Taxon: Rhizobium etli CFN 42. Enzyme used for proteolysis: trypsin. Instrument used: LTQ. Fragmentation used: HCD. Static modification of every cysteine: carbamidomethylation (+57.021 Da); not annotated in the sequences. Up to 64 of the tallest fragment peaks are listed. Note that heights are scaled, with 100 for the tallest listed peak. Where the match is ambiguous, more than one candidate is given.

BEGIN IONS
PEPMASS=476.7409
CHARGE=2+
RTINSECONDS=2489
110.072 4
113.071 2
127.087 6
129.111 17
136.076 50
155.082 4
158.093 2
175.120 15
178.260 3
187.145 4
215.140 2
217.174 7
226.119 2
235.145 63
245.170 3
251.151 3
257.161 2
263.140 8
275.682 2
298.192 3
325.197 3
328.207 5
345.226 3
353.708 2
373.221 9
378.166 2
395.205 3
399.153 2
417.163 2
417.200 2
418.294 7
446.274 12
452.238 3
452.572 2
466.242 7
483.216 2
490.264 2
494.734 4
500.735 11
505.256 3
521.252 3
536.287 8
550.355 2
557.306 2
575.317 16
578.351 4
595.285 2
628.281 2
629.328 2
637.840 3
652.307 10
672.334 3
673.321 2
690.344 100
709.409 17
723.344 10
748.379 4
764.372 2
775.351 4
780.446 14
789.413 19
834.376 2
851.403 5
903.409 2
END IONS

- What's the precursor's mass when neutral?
  The neutral mass is 951.467 Da, from (m/z − 1.00728) × 2.

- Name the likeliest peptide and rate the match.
  #1 YVDETAVR (99%)

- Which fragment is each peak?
  136.08 [imm Y] | 158.09 [y1-NH3] | 175.12 [y1] | 235.15 [a2] | 257.16 [y2-NH3] | 263.14 [b2] | 345.23 [y3] | 378.17 [b3] | 417.16 [internal-DETA] | 446.27 [y4] | 557.31 [y5-H2O] | 575.32 [y5] | 672.33 [y6-H2O] | 673.32 [y6-NH3] | 690.34 [y6] | 789.41 [y7]

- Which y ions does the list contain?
  y1, y3, y4, y5, y6 and y7.

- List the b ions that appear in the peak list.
  b2 and b3.

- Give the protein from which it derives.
  Methyltransferase protein (RHE_PE00106, Q2K099), residues 167 to 174.

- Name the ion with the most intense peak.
  At m/z 690.344 the ion is y6, which denotes the last 6 residues (DETAVR), charge 1+.